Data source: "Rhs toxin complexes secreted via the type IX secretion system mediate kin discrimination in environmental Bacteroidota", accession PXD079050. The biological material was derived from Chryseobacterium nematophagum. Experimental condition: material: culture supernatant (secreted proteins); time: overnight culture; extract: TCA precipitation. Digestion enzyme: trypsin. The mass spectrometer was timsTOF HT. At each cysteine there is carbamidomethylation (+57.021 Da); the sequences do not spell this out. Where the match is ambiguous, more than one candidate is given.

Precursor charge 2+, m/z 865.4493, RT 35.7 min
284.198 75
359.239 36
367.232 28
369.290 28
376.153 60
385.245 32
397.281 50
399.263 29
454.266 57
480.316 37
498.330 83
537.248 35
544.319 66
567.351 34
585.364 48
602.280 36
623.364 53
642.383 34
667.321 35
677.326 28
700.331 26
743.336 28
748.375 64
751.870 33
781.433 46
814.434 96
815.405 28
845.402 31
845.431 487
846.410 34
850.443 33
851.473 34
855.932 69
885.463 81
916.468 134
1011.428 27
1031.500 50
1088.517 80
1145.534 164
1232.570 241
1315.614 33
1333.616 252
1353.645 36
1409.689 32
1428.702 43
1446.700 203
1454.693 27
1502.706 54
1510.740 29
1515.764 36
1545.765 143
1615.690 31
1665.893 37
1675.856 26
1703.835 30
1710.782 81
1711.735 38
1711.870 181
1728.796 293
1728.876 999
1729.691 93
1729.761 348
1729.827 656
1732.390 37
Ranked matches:
#1 IAVLTSGGDAPGM(ox)NAALR (confident, 99%)
Elemental formula: C72H124N22O25S
Theoretical neutral mass: 1728.8829 Da
Matched intensity: 42%
Bond coverage: 12 of 17
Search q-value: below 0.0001
From protein: ATP-dependent 6-phosphofructokinase (pfkA, A0A3M7L7P1)
Protein positions: 9-26
Taxon: Chryseobacterium nematophagum
Stretches of unproven order: I1-A2, G12-M13, N14-A15, A16-R18
Peak labels: b(3) 284.198, y(3) 359.239, internal AVLT 385.245, b(4) 397.281, b(5)-H2O 480.316, b(5) 498.330, y(5) 544.319, b(6)-H2O 567.351, b(6) 585.364, b(7) 642.383, y(14)²⁺ 667.321, y(7) 748.375, y(8)-CH4SO 781.433, b(9) 814.434, y(8) 845.431, b(10) 885.463, y(9) 916.468, y(10) 1031.500, y(11) 1088.517, y(12) 1145.534, y(13) 1232.570, y(14)-H2O 1315.614, y(14) 1333.616, b(15)-H2O 1353.645, y(15)-H2O 1428.702, y(15) 1446.700, y(16) 1545.765